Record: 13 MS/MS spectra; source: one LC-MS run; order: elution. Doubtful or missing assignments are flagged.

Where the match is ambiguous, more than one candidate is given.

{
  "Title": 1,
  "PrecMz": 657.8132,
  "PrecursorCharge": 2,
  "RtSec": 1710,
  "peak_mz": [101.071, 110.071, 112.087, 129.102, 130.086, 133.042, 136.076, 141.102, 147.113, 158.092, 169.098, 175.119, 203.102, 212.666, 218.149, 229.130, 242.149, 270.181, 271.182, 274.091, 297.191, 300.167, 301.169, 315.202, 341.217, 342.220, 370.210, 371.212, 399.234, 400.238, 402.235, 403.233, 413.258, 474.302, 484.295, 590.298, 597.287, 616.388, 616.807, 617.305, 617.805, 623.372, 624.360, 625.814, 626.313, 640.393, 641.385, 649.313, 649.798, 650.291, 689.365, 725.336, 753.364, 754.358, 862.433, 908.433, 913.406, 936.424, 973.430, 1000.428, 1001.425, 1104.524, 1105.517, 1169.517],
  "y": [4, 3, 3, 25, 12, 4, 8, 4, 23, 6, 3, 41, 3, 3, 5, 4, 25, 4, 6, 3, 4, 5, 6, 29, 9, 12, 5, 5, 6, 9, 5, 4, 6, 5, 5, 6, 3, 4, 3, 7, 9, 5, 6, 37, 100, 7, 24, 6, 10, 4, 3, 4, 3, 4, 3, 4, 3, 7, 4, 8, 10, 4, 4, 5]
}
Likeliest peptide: KSM[Carbamidomethyl]SVYC[Carbamidomethyl]SPAK
Certainty: possible, 60%
Alternatives: K[Carbamidomethyl]SMSVYC[Carbamidomethyl]SPAK [unlikely, 15%]; anything else [unlikely, 25%]
Assigned peaks for the leading candidate: y1 (147.113), y2 (218.149), y3 (315.202), y4 (402.235), y6 (725.336), b5 (590.298), b6 (753.364), b7 (913.406), b8 (1000.428), y1-18 (129.102), y1-17 (130.086), y3-18 (297.191), y10-17 (1169.517), imm. C(cam) (133.042), imm. Y (136.076)

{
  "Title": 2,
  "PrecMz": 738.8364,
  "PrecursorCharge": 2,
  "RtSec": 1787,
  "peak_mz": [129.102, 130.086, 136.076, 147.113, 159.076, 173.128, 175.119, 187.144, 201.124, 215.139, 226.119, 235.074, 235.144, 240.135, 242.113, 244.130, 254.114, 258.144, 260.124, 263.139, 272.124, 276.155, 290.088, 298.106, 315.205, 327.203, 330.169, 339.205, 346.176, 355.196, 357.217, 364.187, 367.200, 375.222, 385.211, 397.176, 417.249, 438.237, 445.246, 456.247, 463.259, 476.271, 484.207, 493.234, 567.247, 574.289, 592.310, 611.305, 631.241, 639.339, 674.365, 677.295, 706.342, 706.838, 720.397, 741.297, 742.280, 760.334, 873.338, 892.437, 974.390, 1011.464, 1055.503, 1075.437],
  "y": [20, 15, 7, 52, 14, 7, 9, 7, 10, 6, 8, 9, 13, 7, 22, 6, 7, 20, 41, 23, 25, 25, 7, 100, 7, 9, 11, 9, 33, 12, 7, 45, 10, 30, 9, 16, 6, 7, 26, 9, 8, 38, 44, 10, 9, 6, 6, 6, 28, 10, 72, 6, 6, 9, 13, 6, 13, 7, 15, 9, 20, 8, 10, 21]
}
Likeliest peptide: SM[Oxidation]SVYC[Carbamidomethyl]SPAKSSR selected as M+1
Certainty: unlikely, 25%
Alternatives: anything else [likely, 75%]
Assigned peaks: y1 (175.119), y8 (892.437), y9 (1055.503), b2 (235.074), imm. Y (136.076)

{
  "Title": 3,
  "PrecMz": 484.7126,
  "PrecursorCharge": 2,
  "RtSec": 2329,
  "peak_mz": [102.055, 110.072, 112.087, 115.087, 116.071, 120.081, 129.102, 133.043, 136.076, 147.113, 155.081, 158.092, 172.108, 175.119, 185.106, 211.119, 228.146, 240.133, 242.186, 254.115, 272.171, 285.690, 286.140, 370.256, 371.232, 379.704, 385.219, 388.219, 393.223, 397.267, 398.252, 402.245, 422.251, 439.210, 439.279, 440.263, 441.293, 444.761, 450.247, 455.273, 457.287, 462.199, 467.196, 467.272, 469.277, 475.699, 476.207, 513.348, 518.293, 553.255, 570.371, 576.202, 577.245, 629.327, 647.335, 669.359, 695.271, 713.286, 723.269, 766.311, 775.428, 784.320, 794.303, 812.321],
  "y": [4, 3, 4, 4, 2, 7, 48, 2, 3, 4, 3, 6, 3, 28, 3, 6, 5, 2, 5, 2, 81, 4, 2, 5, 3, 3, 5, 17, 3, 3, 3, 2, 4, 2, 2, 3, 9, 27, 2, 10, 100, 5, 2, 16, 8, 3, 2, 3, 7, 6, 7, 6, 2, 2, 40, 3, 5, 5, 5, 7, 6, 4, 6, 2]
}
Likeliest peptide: [Formyl]-RAC[Carbamidomethyl]C[Carbamidomethyl]FAR
Certainty: unlikely, 30%
Alternatives: anything else [likely, 70%]
Assigned peaks: y1 (175.119), y3 (393.223), y4 (553.255), y5 (713.286), y6 (784.320), b1 (185.106), b4 (576.202), b5 (723.269), b6 (794.303), y1-17 (158.092), a2 (228.146), a5 (695.271), a6 (766.311), imm. R-17 (112.087), imm. F (120.081), imm. C(cam) (133.043)

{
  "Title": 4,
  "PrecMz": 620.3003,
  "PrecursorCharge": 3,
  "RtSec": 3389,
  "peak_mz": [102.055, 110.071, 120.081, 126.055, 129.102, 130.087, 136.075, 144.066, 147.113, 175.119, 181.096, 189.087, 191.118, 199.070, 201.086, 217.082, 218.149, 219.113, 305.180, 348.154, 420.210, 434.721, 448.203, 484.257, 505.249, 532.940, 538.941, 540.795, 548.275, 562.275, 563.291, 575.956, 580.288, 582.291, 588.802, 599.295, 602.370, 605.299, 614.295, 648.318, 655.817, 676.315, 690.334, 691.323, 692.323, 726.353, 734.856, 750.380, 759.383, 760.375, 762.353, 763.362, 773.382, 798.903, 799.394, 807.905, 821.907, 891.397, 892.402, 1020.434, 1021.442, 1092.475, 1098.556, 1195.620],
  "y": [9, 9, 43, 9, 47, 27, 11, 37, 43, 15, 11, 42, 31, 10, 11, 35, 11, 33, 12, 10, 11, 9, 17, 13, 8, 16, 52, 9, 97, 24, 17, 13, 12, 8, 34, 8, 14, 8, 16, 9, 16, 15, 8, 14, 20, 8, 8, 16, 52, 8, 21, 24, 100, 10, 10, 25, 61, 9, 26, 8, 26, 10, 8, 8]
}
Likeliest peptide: DTPPK[Formyl]REEMVLDDSAK
Certainty: unlikely, 15%
Alternatives: DTPPKREEMVLDDS[Formyl]AK [unlikely, 15%]; anything else [likely, 70%]
Assigned peaks for the leading candidate: y1 (147.113), y2 (218.149), y3 (305.180), y4 (420.210), y6 (648.318), y13^2 (773.382), y14^2 (821.907), y14^3 (548.275), b2 (217.082), y1-18 (129.102), y1-17 (130.087), b2-18 (199.070), a2 (189.087), precursor-18^3 (614.295), imm. E (102.055)

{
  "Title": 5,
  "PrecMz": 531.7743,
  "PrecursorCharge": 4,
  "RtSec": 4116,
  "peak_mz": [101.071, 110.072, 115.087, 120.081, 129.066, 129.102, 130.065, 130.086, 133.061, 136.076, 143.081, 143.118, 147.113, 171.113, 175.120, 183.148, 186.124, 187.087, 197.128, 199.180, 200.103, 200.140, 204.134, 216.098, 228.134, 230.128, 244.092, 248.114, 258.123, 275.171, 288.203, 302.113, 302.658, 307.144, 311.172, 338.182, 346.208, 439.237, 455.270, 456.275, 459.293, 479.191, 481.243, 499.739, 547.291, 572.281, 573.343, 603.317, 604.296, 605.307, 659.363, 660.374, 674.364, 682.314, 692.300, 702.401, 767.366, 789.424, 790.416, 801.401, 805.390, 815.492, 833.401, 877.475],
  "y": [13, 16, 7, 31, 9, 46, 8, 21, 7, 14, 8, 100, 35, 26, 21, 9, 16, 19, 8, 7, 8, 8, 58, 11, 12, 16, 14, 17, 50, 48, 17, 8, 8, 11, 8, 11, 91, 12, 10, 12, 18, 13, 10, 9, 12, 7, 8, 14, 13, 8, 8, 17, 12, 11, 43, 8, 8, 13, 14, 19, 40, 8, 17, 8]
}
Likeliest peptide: AVNQDKKN[Deamidated]M[Oxidation]LFSGTNIAAGK
Certainty: unlikely, 35%
Alternatives: AVN[Deamidated]QDKKNM[Oxidation]LFSGTNIAAGK [unlikely, 30%]; AVNQDKKNM[Oxidation]LFSGTN[Deamidated]IAAGK [unlikely, 20%]; AVNQ[Deamidated]DKKNM[Oxidation]LFSGTNIAAGK [unlikely, 5%]
Assigned peaks for the leading candidate: y1 (147.113), y2 (204.134), y3 (275.171), y4 (346.208), y5 (459.293), y6 (573.343), b2 (171.113), b15^2 (833.401), y1-18 (129.102), y1-17 (130.086), y2-18 (186.124), y9-17 (801.401), y15-17^2 (790.416), b14-18^2 (767.366), a2 (143.118), int(AA-28) (115.087), int(AG) (129.066), int(AA) (143.081), int(AAG) (200.103), int(NI-28) (200.140), int(TN) (216.098), int(NI) (228.134), int(QD) (244.092), imm. Q (101.071), imm. F (120.081)

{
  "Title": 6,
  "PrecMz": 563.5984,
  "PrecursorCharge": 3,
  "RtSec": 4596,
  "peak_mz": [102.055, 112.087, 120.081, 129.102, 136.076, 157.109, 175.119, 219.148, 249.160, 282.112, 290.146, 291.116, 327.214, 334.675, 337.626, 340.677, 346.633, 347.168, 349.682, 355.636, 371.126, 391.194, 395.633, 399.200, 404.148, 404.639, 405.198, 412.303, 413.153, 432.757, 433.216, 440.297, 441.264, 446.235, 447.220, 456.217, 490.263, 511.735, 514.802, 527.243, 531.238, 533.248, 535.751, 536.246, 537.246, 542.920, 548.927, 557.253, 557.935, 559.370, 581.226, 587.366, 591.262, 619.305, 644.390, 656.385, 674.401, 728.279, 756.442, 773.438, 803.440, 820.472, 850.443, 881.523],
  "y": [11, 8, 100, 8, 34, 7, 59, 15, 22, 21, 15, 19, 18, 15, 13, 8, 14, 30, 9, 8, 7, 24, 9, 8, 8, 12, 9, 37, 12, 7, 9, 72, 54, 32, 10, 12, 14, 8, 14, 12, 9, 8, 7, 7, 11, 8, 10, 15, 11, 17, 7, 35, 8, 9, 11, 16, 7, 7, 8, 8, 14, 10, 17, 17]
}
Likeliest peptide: RIGIFSENEEVTDR with an aluminium ion in place of three protons (+23.958 Da); the site is not settled
Certainty: probable, 90%
From protein: Sarcoplasmic/endoplasmic reticulum calcium ATPase 1 (Atp2a1, Q8R429)
Protein positions: 638-651
Organism: Mus musculus
Assigned peaks: y1 (175.119), y2 (290.146), y3 (391.194), y4 (490.263), y5 (619.305), b3 (327.214), b4 (440.297), b5 (587.366), b6 (674.401), b9^2 (535.751), y1-18 (157.109), b6-18 (656.385), b7-18^2 (405.198), b10-18^2 (591.262), a4 (412.303), a5 (559.370), imm. E (102.055), imm. R-17 (112.087), imm. F (120.081)

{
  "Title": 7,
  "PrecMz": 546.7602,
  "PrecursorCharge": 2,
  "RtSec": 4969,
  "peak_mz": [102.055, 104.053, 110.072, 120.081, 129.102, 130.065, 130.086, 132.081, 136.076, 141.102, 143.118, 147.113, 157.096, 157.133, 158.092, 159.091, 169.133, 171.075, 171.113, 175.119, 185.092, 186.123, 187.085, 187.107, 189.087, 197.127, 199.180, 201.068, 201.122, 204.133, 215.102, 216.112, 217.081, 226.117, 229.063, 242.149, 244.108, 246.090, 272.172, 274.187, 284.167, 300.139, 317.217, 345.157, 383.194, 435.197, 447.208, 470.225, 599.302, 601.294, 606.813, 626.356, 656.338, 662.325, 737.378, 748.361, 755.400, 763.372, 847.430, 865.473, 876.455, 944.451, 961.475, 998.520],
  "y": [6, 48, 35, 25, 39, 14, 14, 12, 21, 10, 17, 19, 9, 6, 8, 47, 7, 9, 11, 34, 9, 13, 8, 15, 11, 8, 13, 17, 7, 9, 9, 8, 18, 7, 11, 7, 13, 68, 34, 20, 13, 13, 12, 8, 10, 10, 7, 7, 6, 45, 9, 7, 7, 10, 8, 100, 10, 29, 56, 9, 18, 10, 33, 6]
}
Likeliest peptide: MNVFN[Ammonia-loss]TEVR
Certainty: likely, 65%
Alternatives: anything else [unlikely, 35%]
Assigned peaks: y1 (175.119), y2 (274.187), y5 (601.294), y6 (748.361), y7 (847.430), y8 (961.475), b2 (246.090), b3 (345.157), y1-17 (158.092), y8-17 (944.451), b2-17 (229.063), imm. E (102.055), imm. M (104.053), imm. F (120.081)

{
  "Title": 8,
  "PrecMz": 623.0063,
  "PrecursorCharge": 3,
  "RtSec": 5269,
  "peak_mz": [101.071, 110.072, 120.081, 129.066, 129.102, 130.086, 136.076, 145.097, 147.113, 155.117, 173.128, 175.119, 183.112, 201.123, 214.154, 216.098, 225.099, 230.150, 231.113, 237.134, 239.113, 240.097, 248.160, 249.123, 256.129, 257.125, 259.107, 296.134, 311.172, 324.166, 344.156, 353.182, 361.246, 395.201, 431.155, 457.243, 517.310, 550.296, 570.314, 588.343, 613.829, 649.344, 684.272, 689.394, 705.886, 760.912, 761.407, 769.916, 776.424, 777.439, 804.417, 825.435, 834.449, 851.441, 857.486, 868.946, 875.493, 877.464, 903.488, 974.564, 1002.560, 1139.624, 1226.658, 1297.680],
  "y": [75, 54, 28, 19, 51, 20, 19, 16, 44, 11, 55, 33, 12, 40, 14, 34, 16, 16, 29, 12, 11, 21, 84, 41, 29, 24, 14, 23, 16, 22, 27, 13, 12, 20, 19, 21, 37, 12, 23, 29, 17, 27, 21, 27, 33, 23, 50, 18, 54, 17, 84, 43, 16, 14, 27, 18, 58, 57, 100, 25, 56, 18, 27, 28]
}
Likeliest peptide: LSQQIASHVVS[Formyl]TATQLR
Certainty: possible, 60%
Alternatives: LSQQIAS[Formyl]HVVSTATQLR [unlikely, 20%]; anything else [unlikely, 20%]
Assigned peaks for the leading candidate: y1 (175.119), y4 (517.310), y5 (588.343), y6 (689.394), y7 (804.417), y8 (903.488), y9 (1002.560), y10 (1139.624), y11 (1226.658), y11^2 (613.829), y12 (1297.680), y12^2 (649.344), y13^2 (705.886), y14^2 (769.916), y16^2 (877.464), b2 (201.123), b4 (457.243), b5 (570.314), y14-18^2 (760.912), y14-17^2 (761.407), y15-17^2 (825.435), y16-17^2 (868.946), b2-18 (183.112), b3-18 (311.172), a2 (173.128), int(SQ) (216.098), int(SH) (225.099), int(HV) (237.134), int(QQ) (257.125), int(ASH) (296.134), int(SHV) (324.166), int(SQQ) (344.156), int(ASHV) (395.201), imm. Q (101.071), imm. H (110.072)

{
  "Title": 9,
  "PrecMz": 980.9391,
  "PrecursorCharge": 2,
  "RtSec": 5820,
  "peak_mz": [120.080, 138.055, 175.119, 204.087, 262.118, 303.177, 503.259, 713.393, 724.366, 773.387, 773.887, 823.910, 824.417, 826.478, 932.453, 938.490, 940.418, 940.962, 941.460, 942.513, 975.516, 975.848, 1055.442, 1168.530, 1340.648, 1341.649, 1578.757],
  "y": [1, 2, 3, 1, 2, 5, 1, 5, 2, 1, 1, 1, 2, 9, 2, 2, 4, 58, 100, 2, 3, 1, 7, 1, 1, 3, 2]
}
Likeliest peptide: AY[Phospho]TGREFDDLPLAEQR
Certainty: likely, 75%
Alternatives: AYT[Phospho]GREFDDLPLAEQR [unlikely, 5%]; anything else [unlikely, 20%]
Assigned peaks for the leading candidate: y1 (175.119), y2 (303.177), y4 (503.259), y6 (713.393), y7 (826.478), y13^2 (773.387), y14^2 (823.910), imm. F (120.080), y13^2 iso1 (773.887), y14^2 iso1 (824.417)

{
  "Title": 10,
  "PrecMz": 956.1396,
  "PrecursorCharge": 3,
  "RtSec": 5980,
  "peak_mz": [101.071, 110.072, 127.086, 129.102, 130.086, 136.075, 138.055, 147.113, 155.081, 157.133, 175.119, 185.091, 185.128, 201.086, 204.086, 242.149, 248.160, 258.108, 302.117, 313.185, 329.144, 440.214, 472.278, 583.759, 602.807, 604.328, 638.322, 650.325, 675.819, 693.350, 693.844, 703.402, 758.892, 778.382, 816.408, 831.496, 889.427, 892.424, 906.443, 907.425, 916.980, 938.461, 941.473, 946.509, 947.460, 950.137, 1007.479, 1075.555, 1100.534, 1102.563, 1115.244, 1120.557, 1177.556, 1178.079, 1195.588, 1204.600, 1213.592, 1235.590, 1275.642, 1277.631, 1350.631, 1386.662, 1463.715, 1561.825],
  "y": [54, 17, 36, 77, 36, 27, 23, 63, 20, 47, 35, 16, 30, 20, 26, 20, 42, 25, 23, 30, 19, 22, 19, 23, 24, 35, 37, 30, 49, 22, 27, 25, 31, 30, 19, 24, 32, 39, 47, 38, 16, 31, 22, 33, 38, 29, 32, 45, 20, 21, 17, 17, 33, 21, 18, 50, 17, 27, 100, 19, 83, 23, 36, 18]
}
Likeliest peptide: ALQEAHQQTLDDLQAEEDKVNT[Formyl]LTK
Certainty: probable, 85%
Alternatives: anything else [unlikely, 15%]
Molecular formula: C120H196N34O47
Theoretical neutral mass: 2865.3992 Da
Precursor error: -0.8 ppm
Residues the ladder does not order: A1-L2, E4-A5, N21-L23
Assigned peaks: y1 (147.113), y2 (248.160), y5 (604.328), y6 (703.402), y7 (831.496), y8 (946.509), y9 (1075.555), y10 (1204.600), y10^2 (602.807), y11 (1275.642), y11^2 (638.322), y13^2 (758.892), y14^2 (816.408), y20^2 (1177.556), y22^2 (1277.631), b2 (185.128), b3 (313.185), b6 (650.325), b7 (778.382), b8 (906.443), b9 (1007.479), b10 (1120.557), b11 (1235.590), b12 (1350.631), b12^2 (675.819), b13 (1463.715), y1-18 (129.102), y1-17 (130.086), y4-18 (472.278), y12-17 (1386.662), y12-18^2 (693.350), y12-17^2 (693.844), y19-17^2 (1100.534), b8-17 (889.427), b10-18 (1102.563), a2 (157.133), precursor-18^3 (950.137), int(EA) (201.086), int(LQ) (242.149), int(QE) (258.108), int(QEA) (329.144), imm. Q (101.071), imm. H (110.072)

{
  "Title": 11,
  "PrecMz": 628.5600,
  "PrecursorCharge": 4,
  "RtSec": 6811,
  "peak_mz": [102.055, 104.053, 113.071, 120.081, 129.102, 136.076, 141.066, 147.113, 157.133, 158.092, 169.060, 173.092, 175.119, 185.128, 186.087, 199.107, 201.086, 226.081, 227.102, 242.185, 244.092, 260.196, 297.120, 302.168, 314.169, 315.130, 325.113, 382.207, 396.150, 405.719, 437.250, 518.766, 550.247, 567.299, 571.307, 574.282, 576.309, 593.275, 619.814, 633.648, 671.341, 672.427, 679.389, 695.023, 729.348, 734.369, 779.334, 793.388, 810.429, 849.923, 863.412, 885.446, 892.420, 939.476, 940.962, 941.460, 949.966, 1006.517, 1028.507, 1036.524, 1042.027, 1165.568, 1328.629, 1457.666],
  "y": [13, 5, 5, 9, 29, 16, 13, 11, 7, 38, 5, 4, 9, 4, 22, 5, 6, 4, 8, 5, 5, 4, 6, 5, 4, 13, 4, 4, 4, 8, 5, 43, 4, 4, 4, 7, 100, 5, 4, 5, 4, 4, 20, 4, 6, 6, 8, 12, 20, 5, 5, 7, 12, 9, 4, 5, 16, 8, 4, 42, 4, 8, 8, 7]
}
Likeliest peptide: NAENAIEALKEYEPEMGK[Carbamidomethyl]VYR
Certainty: likely, 75%
Alternatives: anything else [unlikely, 25%]
Assigned peaks: y1 (175.119), y3 (437.250), y5 (679.389), y6 (810.429), y6^2 (405.719), y7 (939.476), y8 (1036.524), y8^2 (518.766), y9 (1165.568), y10 (1328.629), y11 (1457.666), y11^2 (729.348), y12^2 (793.388), y13^2 (849.923), y14^2 (885.446), y15^2 (949.966), y15^3 (633.648), y16^2 (1006.517), y16^3 (671.341), y17^2 (1042.027), y17^3 (695.023), b2 (186.087), b3 (315.130), y9-18^2 (574.282), y15-18^2 (940.962), y15-17^2 (941.460), b2-17 (169.060), b3-18 (297.120), a2 (158.092), int(AI-28) (157.133), int(AE-28) (173.092), int(AI) (185.128), int(EP-28) (199.107), int(AE) (201.086), int(EN-18) (226.081), int(EP) (227.102), int(LK) (242.185), int(EN) (244.092), int(AIE) (314.169), int(KEYE) (550.247), imm. E (102.055), imm. M (104.053), imm. Y (136.076)

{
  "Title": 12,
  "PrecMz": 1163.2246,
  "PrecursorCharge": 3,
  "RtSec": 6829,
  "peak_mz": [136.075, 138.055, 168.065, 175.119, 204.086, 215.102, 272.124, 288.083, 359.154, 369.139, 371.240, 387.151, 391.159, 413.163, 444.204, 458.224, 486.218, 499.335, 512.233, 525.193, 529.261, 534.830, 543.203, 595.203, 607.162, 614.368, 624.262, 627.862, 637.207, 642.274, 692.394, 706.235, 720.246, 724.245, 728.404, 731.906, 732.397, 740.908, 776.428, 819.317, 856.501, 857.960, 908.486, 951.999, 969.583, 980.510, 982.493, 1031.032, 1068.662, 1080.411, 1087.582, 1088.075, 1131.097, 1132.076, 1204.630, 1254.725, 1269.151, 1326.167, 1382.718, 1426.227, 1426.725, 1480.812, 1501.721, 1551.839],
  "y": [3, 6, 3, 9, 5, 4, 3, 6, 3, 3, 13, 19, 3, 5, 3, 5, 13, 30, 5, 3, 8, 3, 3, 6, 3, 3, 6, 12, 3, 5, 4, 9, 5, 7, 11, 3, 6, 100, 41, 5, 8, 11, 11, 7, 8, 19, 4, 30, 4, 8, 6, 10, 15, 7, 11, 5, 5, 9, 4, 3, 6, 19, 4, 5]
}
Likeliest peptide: VDGDVC[Trioxidation]SLNEFSITGSTYAPEGEVLKNDKPVR
Certainty: probable, 90%
Molecular formula: C148H235N39O56S
Theoretical neutral mass: 3486.6461 Da
Precursor error: +1.7 ppm
From protein: Sarcoplasmic/endoplasmic reticulum calcium ATPase 1 (Atp2a1, Q8R429)
Protein positions: 372-403
Organism: Mus musculus
Residues the ladder does not order: V1-D2, P20-E21, G22-E23, P30-V31
Assigned peaks: y1 (175.119), y3 (371.240), y4 (499.335), y5 (614.368), y6 (728.404), y7 (856.501), y8 (969.583), y9^2 (534.830), y11 (1254.725), y11^2 (627.862), y13 (1480.812), y13^2 (740.908), y14 (1551.839), y14^2 (776.428), y15^2 (857.960), y16^2 (908.486), y17^2 (951.999), y18^2 (980.510), y19^2 (1031.032), y20^2 (1087.582), y21^2 (1131.097), y22^2 (1204.630), y23^2 (1269.151), y24^2 (1326.167), y25^2 (1382.718), y26^2 (1426.227), y27^2 (1501.721), b2 (215.102), b3 (272.124), b4 (387.151), b5 (486.218), b6 (637.207), b7 (724.245), b10 (1080.411), y13-18^2 (731.906), y13-17^2 (732.397), b4-18 (369.139), b7-18 (706.235), b8-18 (819.317), a4 (359.154), a5 (458.224), int(DGD) (288.083), int(NEF) (391.159), int(PEGEV) (512.233), imm. Y (136.075), y20^2 iso1 (1088.075), y26^2 iso1 (1426.725)

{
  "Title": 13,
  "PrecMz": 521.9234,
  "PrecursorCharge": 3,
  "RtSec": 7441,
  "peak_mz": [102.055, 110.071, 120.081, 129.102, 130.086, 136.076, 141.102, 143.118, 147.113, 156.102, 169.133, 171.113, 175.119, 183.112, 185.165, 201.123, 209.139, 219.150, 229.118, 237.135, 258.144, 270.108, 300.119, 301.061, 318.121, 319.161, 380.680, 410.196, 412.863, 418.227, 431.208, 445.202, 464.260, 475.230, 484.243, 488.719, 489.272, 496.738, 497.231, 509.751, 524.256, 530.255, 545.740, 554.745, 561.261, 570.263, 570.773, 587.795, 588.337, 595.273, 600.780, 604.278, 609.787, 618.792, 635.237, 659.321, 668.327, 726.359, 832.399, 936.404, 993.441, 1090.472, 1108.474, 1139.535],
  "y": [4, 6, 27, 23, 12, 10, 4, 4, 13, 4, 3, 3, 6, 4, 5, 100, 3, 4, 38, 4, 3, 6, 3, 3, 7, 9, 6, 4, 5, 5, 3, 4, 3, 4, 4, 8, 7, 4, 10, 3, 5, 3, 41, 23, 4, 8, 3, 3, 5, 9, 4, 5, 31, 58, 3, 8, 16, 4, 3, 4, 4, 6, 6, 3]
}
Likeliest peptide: DIVPGDIVEVAVGDK + a calcium ion in place of two protons (+37.947 Da) (site open)
Certainty: probable, 90%
Assigned peaks: y1 (147.113), y3 (319.161), y4 (418.227), y6 (588.337), y9^2 (484.243), y11 (1139.535), y11^2 (570.263), y12^2 (618.792), y12^3 (412.863), y13^2 (668.327), b2 (229.118), y1-18 (129.102), y1-17 (130.086), y11-18^2 (561.261), y12-18^2 (609.787), y13-18^2 (659.321), a2 (201.123), int(VA-28) (143.118), int(VA) (171.113), int(PGD) (270.108)

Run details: The material is from Mus musculus. Cleavage enzyme: trypsin.